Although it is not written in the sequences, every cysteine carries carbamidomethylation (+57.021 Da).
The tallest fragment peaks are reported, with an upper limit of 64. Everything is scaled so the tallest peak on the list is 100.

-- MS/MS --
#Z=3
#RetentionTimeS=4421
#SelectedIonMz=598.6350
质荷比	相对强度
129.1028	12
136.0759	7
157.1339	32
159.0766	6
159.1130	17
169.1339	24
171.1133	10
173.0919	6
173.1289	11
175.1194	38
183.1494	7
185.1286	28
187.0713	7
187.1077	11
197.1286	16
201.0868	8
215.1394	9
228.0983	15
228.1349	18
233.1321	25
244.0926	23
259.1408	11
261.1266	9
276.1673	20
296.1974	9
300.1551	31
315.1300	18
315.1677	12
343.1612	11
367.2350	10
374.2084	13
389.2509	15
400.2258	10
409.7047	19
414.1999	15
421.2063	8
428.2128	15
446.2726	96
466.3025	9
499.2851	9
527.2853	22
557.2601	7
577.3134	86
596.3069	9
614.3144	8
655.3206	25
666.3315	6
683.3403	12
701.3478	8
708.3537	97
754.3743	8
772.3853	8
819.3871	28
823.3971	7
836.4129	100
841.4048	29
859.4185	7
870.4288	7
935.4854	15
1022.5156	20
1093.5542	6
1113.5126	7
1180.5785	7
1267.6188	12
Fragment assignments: 157.1339 is a2, 159.0766 is int SA, 159.1130 is int VS-CO, 171.1133 is int GL, 175.1194 is y1, 185.1286 is b2, 187.0713 is int AD, 187.1077 is int VS, 197.1286 is int LT-H2O, 215.1394 is int LT, 228.1349 is int VQ, 244.0926 is int DAG, 259.1408 is y2-NH3, 276.1673 is y2, 300.1551 is b3, 315.1300 is int ADAG, 315.1677 is int SVQ, 343.1612 is int DAGV, 389.2509 is y3, 409.7047 is y7-H2O(2+), 428.2128 is b5, 446.2726 is y4, 499.2851 is a6, 527.2853 is b6, 577.3134 is y5, 596.3069 is b7-H2O, 614.3144 is b7, 683.3403 is b8-H2O, 701.3478 is b8, 708.3537 is y6, 754.3743 is b9-H2O, 772.3853 is b9, 819.3871 is y7-NH3, 836.4129 is y7, 841.4048 is b10-H2O, 859.4185 is b10, 935.4854 is y8, 1022.5156 is y9, 1093.5542 is y10, 1180.5785 is y11, 1267.6188 is y12
Top candidate: LADAGVSSASVQMMGLTR - very high, 99%
Modified residues: none
Precursor mass error: +1.1 ppm
Intensity explained: 79%
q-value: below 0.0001
Neutral mass: 1792.883 Da

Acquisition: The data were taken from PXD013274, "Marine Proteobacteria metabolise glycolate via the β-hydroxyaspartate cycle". Sample from Paracoccus denitrificans PD1222. Conditions of this sample: strain: PD1222; material: cells; time: mid-exponential phase; extract: SDS lysate, tryptic peptides (SP3). Proteolysis: trypsin. Mass spectrometer: Q Exactive.